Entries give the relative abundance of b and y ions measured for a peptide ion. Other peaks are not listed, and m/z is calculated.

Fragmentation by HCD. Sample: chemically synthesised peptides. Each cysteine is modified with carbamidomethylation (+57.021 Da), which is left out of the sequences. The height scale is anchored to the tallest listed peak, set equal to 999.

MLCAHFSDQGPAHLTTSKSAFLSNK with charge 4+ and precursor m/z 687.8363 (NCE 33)
766.409 | 999 y7
147.113 | 979 y1
348.188 | 803 y3
608.340 | 724 y5
679.377 | 652 y6
717.391 | 618 y13^2+
245.132 | 590 b2
596.320 | 575 y17^3+
962.386 | 528 b8
461.272 | 511 y4
261.156 | 467 y2
758.382 | 423 y21^3+
726.811 | 379 b13^2+
405.162 | 371 b3
613.258 | 363 b5
835.404 | 357 y23^3+
995.005 | 316 y19^2+
1068.540 | 274 y20^2+
1183.632 | 263 y11
1315.556 | 262 b12
894.504 | 227 y8
873.099 | 226 y24^3+
131.081 | 216 y2^2+

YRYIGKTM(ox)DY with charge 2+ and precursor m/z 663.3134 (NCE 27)
572.776 | 999 b9^2+
781.436 | 779 b6
581.782 | 708 y9^2+
596.319 | 380 b4
515.263 | 285 b8^2+
730.308 | 220 y6
882.483 | 190 b7
653.341 | 189 b5
444.144 | 186 y3
545.191 | 138 y4
320.172 | 133 b2
441.745 | 128 b7^2+
1006.455 | 126 y8
297.108 | 125 y2
182.081 | 122 y1
843.392 | 51 y7
673.286 | 39 y5
391.221 | 39 b6^2+

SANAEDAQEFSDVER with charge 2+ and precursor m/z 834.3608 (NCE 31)
1195.523 | 999 y10
881.400 | 703 y7
1080.496 | 701 y9
752.357 | 699 y6
1009.458 | 631 y8
1324.565 | 622 y11
273.119 | 537 b3
605.289 | 471 y5
344.156 | 374 b4
403.230 | 364 y3
1395.602 | 294 y12
159.076 | 261 b2
175.119 | 242 y1
518.257 | 209 y4
304.162 | 158 y2
473.199 | 108 b5
588.226 | 87 b6
659.263 | 75 b7
1509.645 | 46 y13
787.322 | 35 b8
916.364 | 34 b9
505.233 | 8 y8^2+
1150.465 | 7 b11

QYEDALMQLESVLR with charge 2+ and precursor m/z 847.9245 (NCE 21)
975.529 | 999 y8
844.489 | 626 y7
1088.613 | 427 y9
716.430 | 400 y6
474.303 | 365 y4
603.346 | 340 y5
1403.720 | 334 y12
720.320 | 238 b6
1274.677 | 232 y11
292.129 | 231 b2
288.203 | 230 y2
175.119 | 171 y1
607.236 | 169 b5
1159.650 | 160 y10
851.360 | 130 b7
421.172 | 110 b3
1221.546 | 106 b10
387.271 | 94 y3
979.419 | 92 b8
1092.503 | 81 b9
536.199 | 68 b4
783.895 | 49 y13^2+
1520.730 | 47 b13
1308.578 | 39 b11
1566.783 | 31 y13

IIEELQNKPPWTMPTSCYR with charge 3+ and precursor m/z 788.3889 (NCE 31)
783.345 | 999 y6
1395.618 | 928 y11
698.313 | 699 y11^2+
227.175 | 414 b2
175.119 | 334 y1
1298.566 | 235 y10
914.386 | 230 y7
1068.996 | 224 y17^2+
1015.434 | 197 y8
392.176 | 177 y6^2+
762.360 | 130 y12^2+
356.218 | 127 b3
939.953 | 118 y15^2+
485.261 | 110 b4
1201.513 | 110 y9
1004.474 | 98 y16^2+
839.437 | 92 b14^2+
819.382 | 83 y13^2+

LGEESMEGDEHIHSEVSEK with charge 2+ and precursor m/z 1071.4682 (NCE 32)
815.389 | 999 y7
363.187 | 681 y3
1366.623 | 652 y12
678.330 | 588 y6
1214.463 | 437 b11
857.373 | 399 y15^2+
1495.666 | 383 y13
928.473 | 346 y8
462.256 | 340 y4
1065.532 | 305 y9
1327.547 | 304 b12
1194.575 | 287 y10
1014.926 | 266 y18^2+
300.155 | 264 b3
921.894 | 253 y16^2+
1464.606 | 223 b13
840.844 | 201 b15^2+
171.113 | 188 b2
147.113 | 173 y1
776.313 | 172 b7
776.323 | 172 b14^2+
591.298 | 170 y5
1309.602 | 163 y11
1626.706 | 161 y14
1713.738 | 154 y15
429.198 | 152 b4
986.415 | 151 y17^2+
813.857 | 147 y14^2+
998.415 | 143 b18^2+
1779.749 | 140 b16
948.362 | 133 b9
276.155 | 122 y2
890.378 | 117 b16^2+
748.337 | 97 y13^2+
683.815 | 93 y12^2+
1551.638 | 70 b14
933.894 | 58 b17^2+
647.271 | 57 b6
1077.404 | 56 b10
516.230 | 47 b5
655.305 | 29 y11^2+
1842.781 | 27 y16